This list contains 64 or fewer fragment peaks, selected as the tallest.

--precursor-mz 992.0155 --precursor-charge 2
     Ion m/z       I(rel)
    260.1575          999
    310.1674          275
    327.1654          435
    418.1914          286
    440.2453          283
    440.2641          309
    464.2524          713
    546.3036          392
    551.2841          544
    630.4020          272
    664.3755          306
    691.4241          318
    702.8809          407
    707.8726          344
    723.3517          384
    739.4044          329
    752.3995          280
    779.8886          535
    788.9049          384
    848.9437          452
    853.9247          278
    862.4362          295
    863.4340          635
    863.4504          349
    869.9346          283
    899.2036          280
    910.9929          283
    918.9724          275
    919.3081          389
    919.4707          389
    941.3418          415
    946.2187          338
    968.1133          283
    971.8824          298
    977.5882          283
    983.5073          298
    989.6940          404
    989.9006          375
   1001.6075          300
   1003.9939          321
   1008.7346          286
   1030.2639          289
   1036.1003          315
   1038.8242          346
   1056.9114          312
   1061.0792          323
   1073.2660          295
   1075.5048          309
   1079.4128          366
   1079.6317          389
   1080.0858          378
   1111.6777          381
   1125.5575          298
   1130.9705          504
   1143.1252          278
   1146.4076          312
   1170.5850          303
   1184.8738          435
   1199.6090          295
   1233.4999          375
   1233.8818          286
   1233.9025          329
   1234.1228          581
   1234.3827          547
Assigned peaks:
260.1575	y2 +LQ
464.2524	y4 +GF
551.2841	y5 +S
664.3755	y6 +L
788.9049	b16^2
862.4362	b17^2 +F
918.9724	b18^2 +L
327.1654	b4-H2O
440.2453	b5-H2O
707.8726	b14-H2O^2
779.8886	b16-H2O^2
853.9247	b17-NH3^2
983.5073	precursor-NH3^2
919.4707	b18^2 isotope
Possible identities:
1) SVSALSPTRFADSLSGFLQ, probability 90%
Elemental formula: C88H139N23O29
Theoretical neutral mass: 1982.0109 Da
Residues whose order the peaks leave open: S1-S13

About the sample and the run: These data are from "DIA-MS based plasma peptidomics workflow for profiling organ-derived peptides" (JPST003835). The sample was obtained from Mus musculus. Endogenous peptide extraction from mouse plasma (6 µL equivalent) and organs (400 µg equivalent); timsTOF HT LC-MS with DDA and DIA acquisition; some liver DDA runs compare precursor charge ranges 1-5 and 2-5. Sample conditions: material: plasma; extract: endogenous peptide extract. Enzyme: none (no digestion step). Analysis was carried out on timsTOF HT.